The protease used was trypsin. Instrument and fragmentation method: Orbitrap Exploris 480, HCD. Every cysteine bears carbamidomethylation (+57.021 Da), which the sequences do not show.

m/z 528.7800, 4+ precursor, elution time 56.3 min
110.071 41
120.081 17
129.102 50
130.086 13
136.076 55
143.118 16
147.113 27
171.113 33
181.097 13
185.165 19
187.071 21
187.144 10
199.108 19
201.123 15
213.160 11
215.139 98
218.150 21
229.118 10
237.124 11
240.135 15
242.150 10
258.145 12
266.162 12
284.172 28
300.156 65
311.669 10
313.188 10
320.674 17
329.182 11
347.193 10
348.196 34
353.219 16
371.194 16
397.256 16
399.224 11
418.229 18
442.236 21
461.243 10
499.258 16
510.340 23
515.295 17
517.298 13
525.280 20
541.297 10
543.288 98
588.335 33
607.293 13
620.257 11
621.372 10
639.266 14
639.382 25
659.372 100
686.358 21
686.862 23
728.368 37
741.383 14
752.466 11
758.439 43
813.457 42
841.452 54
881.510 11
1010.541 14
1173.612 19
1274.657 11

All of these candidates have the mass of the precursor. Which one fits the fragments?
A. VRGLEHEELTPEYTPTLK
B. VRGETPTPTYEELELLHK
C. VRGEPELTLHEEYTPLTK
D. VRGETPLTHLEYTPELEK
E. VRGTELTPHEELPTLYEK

Selected: B, VRGETPTPTYEELELLHK. Matched b and y ions stand at 2 for A, 16 for B, 3 for C, 4 for D and 2 for E.

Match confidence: 0.99
Identified fragments:
147.113: y1
284.172: y2
397.256: y3
510.340: y4
639.382: y5
752.466: y6
881.510: y7
1010.541: y8
1173.612: y9
1274.657: y10
686.358: y11(2+)
442.236: b4
543.288: b5
320.674: b6(2+)
741.383: b7
371.194: b7(2+)
129.102: y1-H2O
130.086: y1-NH3
266.162: y2-H2O
621.372: y5-H2O
120.081: b2-NH3(2+)
525.280: b5-H2O
311.669: b6-H2O(2+)
461.243: b9-H2O(2+)
607.293: b11-H2O(2+)
515.295: a5
300.156: internal-TPT
620.257: internal-PTYEE
110.071: immonium H
136.076: immonium Y
686.862: y11(2+) 13C